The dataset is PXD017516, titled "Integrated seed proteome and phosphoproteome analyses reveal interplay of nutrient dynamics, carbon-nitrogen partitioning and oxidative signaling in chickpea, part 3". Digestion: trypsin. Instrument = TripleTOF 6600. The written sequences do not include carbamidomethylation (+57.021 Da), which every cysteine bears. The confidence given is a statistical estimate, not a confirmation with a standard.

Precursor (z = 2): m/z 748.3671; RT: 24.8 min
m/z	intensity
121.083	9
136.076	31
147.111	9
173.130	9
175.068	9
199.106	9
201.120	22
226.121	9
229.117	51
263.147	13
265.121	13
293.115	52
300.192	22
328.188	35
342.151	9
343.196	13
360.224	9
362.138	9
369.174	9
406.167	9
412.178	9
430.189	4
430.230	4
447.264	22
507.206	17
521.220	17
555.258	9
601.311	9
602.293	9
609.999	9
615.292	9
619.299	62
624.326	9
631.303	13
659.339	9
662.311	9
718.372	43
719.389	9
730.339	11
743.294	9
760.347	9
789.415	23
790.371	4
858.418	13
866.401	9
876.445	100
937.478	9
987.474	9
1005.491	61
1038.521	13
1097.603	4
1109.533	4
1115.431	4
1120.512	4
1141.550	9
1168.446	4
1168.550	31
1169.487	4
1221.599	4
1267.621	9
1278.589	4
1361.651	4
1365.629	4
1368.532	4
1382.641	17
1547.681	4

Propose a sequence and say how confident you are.
LDVYESAVGDSNVK, almost certain

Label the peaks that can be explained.
Y immonium 136.076
y1 147.111
a2 201.120
b2 229.117
internal-YE-CO 265.121
internal-YE 293.115
a3 300.192
b3 328.188
y3-NH3 343.196
y3 360.224
y4-NH3 430.230
y4 447.264
internal-DVYE 507.206
b5-H2O 602.293
y6 619.299
y7 718.372
b7-H2O 760.347
y8 789.415
y9-H2O 858.418
y9 876.445
y10-H2O 987.474
y10 1005.491
y11 1168.550
y12 1267.621
y13-NH3 1365.629
y13 1382.641